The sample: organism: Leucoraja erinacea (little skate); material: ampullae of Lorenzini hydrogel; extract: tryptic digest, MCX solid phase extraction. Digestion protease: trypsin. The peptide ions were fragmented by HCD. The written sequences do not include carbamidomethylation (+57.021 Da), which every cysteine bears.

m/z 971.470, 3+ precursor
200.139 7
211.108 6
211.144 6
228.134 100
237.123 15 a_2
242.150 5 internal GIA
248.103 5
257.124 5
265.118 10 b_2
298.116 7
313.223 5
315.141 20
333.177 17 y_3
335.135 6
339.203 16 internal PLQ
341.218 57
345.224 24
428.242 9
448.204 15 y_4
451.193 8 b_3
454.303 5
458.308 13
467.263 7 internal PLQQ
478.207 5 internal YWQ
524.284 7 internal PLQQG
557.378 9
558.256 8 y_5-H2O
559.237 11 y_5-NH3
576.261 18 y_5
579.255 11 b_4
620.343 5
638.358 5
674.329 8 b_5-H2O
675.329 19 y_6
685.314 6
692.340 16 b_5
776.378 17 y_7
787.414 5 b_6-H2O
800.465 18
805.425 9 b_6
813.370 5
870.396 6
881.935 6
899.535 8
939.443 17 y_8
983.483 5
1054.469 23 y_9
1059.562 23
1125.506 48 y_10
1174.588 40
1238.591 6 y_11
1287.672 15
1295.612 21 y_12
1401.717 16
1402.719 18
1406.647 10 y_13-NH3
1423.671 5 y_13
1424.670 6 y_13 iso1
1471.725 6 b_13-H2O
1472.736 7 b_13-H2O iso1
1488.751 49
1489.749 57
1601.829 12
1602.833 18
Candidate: TYWQLLSGSDPLQQGIADYTVQDGEK
Confidence in the match: very high, 99%
PTMs: none